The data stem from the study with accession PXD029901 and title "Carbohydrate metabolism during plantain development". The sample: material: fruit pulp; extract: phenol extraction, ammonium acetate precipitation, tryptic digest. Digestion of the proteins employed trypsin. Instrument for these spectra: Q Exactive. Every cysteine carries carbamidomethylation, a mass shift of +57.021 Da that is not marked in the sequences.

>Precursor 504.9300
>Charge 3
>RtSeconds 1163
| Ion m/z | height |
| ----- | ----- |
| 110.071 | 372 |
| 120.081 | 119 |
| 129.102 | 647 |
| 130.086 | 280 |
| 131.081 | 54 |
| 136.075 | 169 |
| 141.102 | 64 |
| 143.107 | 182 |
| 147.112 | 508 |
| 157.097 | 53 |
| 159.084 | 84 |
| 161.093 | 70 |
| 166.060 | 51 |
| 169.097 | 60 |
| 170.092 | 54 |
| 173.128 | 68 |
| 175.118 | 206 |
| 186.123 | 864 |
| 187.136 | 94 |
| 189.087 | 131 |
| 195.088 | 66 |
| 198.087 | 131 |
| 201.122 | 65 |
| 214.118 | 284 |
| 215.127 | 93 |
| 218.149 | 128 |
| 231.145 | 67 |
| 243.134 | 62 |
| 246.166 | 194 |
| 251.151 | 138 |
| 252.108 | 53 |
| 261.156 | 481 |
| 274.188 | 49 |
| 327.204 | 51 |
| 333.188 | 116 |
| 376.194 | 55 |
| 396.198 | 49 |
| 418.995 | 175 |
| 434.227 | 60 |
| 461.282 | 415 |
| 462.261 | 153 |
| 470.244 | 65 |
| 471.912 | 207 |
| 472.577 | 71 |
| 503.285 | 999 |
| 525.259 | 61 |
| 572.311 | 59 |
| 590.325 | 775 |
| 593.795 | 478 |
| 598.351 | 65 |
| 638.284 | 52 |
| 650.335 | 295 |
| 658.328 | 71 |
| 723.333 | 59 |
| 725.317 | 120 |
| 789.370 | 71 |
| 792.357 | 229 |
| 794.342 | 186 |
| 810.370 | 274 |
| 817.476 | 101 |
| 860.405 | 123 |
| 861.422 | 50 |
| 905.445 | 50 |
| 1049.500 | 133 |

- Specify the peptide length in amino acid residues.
  Residues: 14.

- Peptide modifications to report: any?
  No, none.

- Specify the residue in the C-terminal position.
  Lysine, i.e. K.

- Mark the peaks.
  110.07 Imm-H, 129.10 y1-H2O, 130.09 y1-NH3, 147.11 y1, 173.13 SI-CO internal, 186.12 a2, 195.09 HG internal, 201.12 SI internal, 214.12 b2, 231.15 y4++, 243.13 IE internal, 251.15 IH internal, 327.20 b3, 396.20 y11+++, 461.28 y4, 525.26 y10++, 572.31 y5-H2O, 590.33 y5, 593.80 y11++, 650.34 y12++, 723.33 b7, 792.36 b8-H2O, 810.37 b8, 905.45 b9-H2O

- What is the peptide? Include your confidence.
  NVIHGSDSIESARK
Posterior probability: 99%